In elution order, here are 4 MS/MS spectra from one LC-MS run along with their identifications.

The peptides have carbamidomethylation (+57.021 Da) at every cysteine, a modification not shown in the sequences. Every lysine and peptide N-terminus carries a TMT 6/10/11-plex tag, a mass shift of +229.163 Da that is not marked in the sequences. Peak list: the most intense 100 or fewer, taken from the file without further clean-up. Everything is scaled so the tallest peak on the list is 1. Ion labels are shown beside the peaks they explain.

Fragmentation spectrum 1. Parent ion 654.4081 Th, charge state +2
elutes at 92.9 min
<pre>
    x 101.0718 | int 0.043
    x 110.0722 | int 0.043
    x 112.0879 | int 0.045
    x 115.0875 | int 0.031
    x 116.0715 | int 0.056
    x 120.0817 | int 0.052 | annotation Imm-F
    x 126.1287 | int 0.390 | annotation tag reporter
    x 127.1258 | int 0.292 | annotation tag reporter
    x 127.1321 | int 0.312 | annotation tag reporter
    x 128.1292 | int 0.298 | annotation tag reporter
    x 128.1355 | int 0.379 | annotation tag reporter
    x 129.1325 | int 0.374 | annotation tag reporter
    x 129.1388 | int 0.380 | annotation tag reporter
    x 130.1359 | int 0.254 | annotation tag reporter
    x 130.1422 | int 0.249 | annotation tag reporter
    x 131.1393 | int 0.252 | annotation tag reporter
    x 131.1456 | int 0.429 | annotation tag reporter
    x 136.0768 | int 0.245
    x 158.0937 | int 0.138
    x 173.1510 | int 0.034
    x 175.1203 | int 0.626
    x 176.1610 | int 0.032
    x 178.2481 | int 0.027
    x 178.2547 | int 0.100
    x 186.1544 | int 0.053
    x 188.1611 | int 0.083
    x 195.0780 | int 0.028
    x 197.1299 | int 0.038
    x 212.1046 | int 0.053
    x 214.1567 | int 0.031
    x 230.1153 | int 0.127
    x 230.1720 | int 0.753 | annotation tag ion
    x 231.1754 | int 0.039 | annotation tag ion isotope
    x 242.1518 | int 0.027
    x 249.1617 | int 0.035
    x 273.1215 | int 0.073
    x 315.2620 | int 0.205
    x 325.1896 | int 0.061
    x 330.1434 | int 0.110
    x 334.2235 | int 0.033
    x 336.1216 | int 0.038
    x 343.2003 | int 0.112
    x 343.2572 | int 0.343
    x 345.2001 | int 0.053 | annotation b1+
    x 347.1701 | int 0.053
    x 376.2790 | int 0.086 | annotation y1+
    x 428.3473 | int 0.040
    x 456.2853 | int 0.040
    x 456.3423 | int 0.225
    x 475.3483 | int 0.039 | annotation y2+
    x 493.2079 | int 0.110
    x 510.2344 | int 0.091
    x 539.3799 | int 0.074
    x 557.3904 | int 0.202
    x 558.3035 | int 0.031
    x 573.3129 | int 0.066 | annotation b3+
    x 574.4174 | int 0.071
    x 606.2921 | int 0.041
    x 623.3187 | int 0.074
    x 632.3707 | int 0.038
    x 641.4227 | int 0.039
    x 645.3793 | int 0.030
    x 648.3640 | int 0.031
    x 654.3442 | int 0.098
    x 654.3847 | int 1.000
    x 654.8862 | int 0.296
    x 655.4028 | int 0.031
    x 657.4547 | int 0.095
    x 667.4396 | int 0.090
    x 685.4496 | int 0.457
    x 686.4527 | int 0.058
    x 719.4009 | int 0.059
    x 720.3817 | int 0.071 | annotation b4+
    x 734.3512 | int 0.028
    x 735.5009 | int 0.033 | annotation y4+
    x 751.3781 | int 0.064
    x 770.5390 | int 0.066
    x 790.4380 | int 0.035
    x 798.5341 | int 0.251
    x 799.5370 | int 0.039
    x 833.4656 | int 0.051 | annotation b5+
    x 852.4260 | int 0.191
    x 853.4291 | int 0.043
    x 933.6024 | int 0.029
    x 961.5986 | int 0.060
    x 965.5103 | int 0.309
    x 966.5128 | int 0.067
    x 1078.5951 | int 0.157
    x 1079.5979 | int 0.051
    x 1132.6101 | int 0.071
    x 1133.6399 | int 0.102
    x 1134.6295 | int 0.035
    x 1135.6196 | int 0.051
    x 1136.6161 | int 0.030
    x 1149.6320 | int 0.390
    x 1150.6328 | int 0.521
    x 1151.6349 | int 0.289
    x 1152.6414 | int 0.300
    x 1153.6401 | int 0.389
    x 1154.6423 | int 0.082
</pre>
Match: DVEFIVK
Estimated probability: 0.90
Other candidates: none
Apparently also in the isolation window: LLTQLYGDR (2+, m/z 654.39): y1+ 175.1203, y3+ 347.1701, b2+ 456.3423, y4+ 510.2344, b3+ 557.3904, y5+ 623.3187, b4+ 685.4496, y6+ 751.3781, b5+ 798.5341, y7+ 852.4260, b6+ 961.5986, y8+ 965.5103

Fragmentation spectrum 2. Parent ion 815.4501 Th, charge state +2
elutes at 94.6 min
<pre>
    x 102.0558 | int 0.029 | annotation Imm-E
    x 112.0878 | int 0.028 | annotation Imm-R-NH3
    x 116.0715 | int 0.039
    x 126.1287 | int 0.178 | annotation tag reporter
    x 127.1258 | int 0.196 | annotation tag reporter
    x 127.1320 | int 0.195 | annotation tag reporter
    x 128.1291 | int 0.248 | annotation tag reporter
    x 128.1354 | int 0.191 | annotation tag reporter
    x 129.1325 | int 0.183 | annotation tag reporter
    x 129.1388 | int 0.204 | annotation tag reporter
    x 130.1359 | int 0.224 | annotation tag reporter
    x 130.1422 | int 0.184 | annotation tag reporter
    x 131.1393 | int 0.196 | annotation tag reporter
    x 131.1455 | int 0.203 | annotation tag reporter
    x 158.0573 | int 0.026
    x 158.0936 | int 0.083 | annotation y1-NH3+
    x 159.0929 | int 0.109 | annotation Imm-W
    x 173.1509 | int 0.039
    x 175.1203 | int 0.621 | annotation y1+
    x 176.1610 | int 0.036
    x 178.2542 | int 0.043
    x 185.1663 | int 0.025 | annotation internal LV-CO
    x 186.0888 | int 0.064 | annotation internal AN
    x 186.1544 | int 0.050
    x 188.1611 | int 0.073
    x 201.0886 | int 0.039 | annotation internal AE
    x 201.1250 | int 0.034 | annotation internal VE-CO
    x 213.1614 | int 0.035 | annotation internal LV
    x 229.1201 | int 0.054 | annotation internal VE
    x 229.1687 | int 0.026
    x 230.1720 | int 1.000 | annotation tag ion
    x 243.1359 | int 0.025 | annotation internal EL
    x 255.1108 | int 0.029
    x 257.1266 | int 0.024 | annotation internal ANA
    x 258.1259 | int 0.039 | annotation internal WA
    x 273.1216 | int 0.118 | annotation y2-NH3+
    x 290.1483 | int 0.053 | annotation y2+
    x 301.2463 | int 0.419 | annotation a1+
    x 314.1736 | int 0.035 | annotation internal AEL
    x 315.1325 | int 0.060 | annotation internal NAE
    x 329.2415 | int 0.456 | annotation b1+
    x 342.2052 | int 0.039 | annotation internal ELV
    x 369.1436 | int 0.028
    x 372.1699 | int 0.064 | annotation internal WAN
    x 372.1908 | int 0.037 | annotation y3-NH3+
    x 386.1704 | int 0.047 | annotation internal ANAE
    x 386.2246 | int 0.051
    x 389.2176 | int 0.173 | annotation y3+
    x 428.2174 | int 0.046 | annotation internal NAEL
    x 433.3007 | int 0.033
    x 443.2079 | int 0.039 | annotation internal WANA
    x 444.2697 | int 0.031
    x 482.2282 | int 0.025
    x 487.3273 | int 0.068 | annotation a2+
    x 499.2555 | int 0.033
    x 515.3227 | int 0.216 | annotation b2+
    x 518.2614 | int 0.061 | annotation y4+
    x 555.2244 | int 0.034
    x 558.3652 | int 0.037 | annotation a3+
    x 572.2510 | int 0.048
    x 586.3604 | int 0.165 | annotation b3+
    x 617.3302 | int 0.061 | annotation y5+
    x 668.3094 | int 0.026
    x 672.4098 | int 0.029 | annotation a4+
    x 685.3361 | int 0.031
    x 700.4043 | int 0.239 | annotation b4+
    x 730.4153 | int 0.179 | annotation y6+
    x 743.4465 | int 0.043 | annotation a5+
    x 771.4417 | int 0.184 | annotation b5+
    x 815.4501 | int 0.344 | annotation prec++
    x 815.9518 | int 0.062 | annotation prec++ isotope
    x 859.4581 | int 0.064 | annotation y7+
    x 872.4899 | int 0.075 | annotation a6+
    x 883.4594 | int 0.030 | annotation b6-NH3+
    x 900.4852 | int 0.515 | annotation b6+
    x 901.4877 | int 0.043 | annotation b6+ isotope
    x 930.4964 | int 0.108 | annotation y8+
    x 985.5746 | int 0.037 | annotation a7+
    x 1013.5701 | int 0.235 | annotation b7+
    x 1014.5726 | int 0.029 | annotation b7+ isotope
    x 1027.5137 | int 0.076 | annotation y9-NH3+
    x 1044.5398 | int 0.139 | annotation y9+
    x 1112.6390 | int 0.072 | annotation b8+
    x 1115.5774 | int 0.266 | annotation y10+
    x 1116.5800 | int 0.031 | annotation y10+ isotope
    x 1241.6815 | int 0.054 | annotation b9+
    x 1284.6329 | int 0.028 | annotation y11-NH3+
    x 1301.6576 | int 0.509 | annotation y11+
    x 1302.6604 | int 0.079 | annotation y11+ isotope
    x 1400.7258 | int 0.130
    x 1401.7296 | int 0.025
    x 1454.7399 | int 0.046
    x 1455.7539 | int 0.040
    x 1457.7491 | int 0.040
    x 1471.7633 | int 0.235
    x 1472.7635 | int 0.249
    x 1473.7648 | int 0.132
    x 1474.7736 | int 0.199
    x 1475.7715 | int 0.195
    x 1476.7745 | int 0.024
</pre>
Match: VWANAELVEVDR
Estimated probability: 0.99
Other candidates: none

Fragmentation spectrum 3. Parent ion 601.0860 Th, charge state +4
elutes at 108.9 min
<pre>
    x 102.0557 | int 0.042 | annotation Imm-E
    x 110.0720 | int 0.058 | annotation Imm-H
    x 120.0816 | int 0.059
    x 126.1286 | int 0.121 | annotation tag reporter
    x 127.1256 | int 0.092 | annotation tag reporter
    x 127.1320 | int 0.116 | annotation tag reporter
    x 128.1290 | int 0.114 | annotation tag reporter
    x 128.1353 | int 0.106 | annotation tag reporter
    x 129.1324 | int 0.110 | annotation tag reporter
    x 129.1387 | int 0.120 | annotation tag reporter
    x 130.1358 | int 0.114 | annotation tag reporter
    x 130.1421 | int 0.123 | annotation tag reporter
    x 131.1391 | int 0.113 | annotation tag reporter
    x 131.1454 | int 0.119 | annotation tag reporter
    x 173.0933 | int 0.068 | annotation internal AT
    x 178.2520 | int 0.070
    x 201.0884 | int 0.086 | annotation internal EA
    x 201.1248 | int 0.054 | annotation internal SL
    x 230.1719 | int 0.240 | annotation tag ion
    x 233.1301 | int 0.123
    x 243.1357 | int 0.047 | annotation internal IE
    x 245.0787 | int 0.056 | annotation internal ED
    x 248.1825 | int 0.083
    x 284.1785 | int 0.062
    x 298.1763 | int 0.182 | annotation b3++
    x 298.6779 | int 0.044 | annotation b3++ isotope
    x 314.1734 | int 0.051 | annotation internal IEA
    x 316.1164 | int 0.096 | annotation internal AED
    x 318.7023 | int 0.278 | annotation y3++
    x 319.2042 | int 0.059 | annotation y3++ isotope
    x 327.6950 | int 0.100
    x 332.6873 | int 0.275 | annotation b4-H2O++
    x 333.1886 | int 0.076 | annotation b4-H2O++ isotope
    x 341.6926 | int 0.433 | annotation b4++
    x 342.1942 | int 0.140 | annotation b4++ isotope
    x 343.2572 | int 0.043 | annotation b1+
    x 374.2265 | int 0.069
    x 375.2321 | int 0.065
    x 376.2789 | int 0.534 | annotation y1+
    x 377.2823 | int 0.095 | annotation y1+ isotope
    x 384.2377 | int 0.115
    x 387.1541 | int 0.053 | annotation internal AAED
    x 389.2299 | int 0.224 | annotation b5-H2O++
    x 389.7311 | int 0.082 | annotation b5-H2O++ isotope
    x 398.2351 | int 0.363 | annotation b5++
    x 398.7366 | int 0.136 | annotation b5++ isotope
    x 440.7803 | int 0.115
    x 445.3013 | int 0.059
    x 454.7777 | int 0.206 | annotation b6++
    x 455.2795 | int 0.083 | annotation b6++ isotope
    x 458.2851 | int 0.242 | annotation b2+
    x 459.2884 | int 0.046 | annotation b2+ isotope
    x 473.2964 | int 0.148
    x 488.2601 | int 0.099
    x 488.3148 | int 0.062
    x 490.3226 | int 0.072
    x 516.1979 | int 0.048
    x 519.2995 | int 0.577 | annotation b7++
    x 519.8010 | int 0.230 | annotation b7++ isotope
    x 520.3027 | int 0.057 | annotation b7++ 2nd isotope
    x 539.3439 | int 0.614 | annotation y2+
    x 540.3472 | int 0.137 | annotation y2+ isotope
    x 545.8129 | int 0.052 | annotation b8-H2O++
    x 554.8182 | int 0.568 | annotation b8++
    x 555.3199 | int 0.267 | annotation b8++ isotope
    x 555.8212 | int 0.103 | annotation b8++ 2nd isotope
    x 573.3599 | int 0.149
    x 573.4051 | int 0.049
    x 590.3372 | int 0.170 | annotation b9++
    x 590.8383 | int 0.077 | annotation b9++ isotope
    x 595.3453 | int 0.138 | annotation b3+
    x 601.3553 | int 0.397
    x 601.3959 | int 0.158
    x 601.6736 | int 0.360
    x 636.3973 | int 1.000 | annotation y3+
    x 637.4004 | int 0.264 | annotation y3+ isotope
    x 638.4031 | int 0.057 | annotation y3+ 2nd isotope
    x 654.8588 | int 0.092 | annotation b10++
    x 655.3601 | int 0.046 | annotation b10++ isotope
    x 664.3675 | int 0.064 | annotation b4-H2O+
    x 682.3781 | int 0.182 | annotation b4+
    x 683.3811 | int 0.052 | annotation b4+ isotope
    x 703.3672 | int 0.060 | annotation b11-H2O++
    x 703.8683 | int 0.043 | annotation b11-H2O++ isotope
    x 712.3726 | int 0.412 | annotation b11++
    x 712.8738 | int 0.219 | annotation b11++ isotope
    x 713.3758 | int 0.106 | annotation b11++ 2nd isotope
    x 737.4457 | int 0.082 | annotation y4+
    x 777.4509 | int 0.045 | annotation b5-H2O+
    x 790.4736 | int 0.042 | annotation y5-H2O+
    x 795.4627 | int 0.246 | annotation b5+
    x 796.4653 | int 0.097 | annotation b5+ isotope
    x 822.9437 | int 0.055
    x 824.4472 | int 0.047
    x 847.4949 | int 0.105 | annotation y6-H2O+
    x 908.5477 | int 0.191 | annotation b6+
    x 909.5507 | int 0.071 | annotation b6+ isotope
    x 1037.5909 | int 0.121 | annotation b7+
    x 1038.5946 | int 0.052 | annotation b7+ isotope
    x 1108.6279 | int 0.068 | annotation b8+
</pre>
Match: IDHSLIEAAEDLGATPYK
Estimated probability: 0.99
Other candidates: none

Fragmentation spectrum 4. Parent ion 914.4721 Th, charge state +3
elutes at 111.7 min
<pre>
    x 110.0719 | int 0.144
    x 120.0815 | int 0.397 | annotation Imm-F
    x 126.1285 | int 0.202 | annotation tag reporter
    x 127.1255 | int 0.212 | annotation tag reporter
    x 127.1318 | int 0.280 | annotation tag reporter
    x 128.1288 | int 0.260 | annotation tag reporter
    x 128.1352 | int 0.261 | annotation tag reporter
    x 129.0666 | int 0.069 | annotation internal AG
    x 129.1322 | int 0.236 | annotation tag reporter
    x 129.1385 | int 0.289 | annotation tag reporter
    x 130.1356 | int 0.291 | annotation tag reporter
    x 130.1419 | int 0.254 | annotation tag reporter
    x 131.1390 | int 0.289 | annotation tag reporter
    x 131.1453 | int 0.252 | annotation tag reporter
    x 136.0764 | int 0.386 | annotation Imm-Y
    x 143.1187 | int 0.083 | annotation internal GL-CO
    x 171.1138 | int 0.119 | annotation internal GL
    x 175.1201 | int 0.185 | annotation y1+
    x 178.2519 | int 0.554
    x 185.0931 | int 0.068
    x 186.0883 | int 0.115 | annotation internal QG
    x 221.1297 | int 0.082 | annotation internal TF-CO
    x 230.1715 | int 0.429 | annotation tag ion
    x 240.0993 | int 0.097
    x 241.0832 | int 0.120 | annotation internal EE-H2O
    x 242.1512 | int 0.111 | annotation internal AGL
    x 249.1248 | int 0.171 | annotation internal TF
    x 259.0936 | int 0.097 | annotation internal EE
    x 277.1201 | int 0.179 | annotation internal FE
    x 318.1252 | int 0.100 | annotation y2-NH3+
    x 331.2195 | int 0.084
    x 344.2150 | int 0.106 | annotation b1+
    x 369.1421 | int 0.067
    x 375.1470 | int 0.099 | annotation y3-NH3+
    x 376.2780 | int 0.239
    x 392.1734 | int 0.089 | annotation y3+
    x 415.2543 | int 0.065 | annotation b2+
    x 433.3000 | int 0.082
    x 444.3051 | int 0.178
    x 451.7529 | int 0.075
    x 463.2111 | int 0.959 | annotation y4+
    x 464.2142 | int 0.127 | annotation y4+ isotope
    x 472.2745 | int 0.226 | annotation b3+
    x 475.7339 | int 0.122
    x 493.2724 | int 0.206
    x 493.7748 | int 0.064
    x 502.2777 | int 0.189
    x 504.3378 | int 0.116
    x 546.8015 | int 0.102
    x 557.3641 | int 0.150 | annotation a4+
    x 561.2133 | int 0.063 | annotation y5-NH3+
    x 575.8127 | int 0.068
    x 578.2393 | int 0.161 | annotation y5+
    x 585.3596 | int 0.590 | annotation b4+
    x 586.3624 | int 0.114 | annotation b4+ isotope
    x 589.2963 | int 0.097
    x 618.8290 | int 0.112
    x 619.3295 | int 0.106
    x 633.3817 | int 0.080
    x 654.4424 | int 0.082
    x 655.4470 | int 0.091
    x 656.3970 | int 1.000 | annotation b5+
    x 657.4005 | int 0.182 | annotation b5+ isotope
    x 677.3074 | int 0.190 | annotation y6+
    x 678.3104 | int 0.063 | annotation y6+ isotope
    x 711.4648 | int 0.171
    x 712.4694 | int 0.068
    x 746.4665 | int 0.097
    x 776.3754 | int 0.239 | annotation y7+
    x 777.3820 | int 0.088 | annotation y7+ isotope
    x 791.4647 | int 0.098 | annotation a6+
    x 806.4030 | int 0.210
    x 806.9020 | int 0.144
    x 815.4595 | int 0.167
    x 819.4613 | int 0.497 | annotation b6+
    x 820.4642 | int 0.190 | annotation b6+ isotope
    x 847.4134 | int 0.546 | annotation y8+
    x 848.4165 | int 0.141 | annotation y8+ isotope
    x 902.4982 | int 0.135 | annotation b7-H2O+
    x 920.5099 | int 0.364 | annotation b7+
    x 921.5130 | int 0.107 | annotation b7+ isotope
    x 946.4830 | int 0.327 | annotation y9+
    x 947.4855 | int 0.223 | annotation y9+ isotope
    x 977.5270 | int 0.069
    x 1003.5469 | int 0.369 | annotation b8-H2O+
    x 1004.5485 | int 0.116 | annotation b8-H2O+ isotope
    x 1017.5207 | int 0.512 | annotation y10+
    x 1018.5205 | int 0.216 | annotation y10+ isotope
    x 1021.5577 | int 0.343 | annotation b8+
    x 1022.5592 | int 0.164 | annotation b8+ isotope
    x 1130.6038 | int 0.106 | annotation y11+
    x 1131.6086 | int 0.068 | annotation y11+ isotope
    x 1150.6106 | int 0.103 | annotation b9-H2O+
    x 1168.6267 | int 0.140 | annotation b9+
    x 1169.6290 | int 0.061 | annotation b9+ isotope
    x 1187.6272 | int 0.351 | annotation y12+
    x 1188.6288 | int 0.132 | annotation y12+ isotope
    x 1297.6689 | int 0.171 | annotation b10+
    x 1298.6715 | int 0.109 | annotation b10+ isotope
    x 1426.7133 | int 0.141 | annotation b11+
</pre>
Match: NAGLAYTTFEEQGLAVAVVDAGCR
Estimated probability: 0.99
Other candidates: none

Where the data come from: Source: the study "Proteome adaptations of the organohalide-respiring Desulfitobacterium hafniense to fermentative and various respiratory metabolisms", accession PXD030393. Source organism: Desulfitobacterium hafniense DCB-2. Digest: trypsin. The spectra come from Orbitrap Fusion Lumos, and fragmentation was by HCD.